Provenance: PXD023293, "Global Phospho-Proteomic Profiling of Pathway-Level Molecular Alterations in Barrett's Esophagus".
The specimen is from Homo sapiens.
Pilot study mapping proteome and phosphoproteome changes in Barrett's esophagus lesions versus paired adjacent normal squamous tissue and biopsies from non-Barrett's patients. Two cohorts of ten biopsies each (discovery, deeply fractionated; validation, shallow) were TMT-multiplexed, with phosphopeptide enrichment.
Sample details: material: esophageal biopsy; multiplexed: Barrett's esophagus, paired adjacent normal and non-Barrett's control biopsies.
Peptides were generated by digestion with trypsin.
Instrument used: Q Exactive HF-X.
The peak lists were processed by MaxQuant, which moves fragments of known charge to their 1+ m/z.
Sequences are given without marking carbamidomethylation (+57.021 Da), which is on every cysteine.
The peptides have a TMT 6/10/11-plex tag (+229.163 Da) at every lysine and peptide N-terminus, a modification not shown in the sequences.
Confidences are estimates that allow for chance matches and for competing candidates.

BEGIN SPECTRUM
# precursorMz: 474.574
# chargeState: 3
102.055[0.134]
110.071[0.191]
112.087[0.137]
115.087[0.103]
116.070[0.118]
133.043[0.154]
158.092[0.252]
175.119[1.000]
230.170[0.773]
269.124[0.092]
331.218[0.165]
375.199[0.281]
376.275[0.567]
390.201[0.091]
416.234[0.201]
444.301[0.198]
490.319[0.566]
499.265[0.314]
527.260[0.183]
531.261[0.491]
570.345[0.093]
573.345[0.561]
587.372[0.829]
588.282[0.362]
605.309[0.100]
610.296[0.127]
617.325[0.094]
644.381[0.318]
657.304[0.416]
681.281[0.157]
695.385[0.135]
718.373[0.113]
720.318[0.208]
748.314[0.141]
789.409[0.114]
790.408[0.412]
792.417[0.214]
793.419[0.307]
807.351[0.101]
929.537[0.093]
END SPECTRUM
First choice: ADDGCSPNK
Probability: 99%
Mods: only the fixed ones
Elemental formula: C52[13C]8H98N14[15N]2O21S
Calculated mass: 1420.7022 Da
Protein match: Ly6/PLAUR domain-containing protein 3 (LYPD3, O95274)
Protein positions: 40-48
Observed mass: 1420.700 Da
What each peak is: 376.275 y(1); 490.319 y(2); 587.372 y(3); 416.234 b(2); 531.261 b(3); 588.282 b(4); 748.314 b(5); 570.345 y(3)-NH3; 720.318 a(5); 133.043 C(cam) immonium; 230.170 tag ion